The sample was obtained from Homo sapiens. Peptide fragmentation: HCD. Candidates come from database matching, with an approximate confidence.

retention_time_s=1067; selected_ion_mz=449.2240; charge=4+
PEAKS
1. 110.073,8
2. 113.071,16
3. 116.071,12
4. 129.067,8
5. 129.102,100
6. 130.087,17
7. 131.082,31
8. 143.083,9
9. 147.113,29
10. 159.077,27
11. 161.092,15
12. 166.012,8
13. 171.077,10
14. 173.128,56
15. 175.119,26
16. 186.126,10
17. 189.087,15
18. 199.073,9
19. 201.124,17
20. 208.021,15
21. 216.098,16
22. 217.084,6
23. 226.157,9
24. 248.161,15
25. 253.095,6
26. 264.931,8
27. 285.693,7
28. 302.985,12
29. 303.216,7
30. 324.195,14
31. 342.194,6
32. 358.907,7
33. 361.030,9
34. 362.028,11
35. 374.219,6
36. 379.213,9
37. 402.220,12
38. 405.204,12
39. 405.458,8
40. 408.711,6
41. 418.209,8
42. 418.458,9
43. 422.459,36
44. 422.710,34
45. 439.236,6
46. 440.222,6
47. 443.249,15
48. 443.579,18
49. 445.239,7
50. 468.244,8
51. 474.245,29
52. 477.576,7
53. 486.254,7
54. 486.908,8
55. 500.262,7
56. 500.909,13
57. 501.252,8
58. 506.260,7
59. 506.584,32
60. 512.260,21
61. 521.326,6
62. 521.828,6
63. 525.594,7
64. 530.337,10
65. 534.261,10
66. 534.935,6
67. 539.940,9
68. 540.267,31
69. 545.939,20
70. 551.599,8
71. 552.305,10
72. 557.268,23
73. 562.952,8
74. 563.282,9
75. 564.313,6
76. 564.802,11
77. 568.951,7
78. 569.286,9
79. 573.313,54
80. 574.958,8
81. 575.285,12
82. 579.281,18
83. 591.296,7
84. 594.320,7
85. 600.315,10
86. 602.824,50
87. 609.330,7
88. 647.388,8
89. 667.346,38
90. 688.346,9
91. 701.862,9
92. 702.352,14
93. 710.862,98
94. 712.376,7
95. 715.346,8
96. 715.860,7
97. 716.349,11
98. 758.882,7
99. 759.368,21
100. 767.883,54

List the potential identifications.
ASTNSETNRGESEKKR (firm)

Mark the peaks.
| m/z | ion |
|---|---|
| 131.082 | a2 |
| 159.077 | b2 |
| 175.119 | y1 |
| 303.216 | y2 |
| 324.195 | y5(2+) |
| 402.220 | y10(3+) |
| 408.711 | y7-NH3(2+) |
| 445.239 | y11(3+) |
| 474.245 | y12(3+) |
| 512.260 | y13(3+) |
| 545.939 | y14(3+) |
| 552.305 | y9(2+) |
| 574.958 | y15(3+) |
| 594.320 | y10-NH3(2+) |
| 602.824 | y10(2+) |
| 647.388 | y5 |
| 667.346 | y11(2+) |
| 701.862 | y12-H2O(2+) |
| 702.352 | y12-NH3(2+) |
| 710.862 | y12(2+) |
| 758.882 | y13-H2O(2+) |
| 759.368 | y13-NH3(2+) |
| 767.883 | y13(2+) |

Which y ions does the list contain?
y1, y2, y5, y9, y10, y11, y12, y13, y14 and y15.